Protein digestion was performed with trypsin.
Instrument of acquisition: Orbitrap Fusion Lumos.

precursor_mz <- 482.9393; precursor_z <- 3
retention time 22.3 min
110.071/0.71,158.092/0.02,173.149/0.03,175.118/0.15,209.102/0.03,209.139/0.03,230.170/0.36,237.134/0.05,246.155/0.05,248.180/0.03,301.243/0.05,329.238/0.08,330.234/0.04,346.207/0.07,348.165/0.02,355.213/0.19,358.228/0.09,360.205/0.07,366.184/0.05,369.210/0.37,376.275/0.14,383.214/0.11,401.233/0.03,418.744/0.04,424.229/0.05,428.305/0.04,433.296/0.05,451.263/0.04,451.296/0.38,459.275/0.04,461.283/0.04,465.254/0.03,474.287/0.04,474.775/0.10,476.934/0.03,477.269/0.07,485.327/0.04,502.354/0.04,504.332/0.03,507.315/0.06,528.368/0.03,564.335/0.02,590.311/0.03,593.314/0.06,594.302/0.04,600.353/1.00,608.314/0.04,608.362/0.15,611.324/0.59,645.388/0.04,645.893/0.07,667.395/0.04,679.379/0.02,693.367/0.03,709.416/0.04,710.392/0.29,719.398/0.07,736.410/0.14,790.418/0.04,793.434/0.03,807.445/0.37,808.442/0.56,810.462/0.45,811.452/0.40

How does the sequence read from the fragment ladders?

The precursor m/z of 482.9393 at charge 3+ translates to a neutral mass of 1445.796 Da.

We read the y series from the C-terminus, starting from water plus a proton (19.018):
y1 175.118: +156.100 = R
y2 246.155: +71.037 = A
y3 383.214: +137.059 = H
y5 611.324: +228.110 = possibly D + L/I, or E + V, or M + P (order not shown)
y6 710.392: +99.068 = V
Delta mass, final y ion to intact peptide (MH+): 736.41 = a gap, left open

b ions, from the N-terminus, starting at a proton (1.007):
b1 329.238: +328.231 = V with the terminal +229.16
b2 428.305: +99.067 = V
b3 485.327: +57.022 = G
b4 600.353: +115.026 = D

b 600.353 plus y 710.392 differs from the neutral mass plus two protons by 137.07 = H

From these steps alone: [TMT6plex]-VVGDHV{228.110}HAR.

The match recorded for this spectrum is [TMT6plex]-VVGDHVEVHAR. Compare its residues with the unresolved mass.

228.110 = EV (calculated 228.111)
The peptide's calculated mass is 1445.794 Da.

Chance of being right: 0.99
Interpreted peaks:
- 175.118: y1
- 246.155: y2
- 383.214: y3
- 611.324: y5
- 710.392: y6
- 424.229: y7^2+
- 329.238: b1
- 428.305: b2
- 485.327: b3
- 600.353: b4
- 369.210: b5^2+
- 418.744: b6^2+
- 158.092: y1-17
- 366.184: y3-17
- 465.254: y4-17
- 593.314: y5-18
- 594.302: y5-17
- 693.367: y6-17
- 719.398: b5-18
- 360.205: b5-18^2+
- 301.243: a1
- 476.934: precursor-18^3+
- 209.102: int HA
- 209.139: int HV-28
- 237.134: int HV
- 110.071: H immonium
- 230.170: intact tag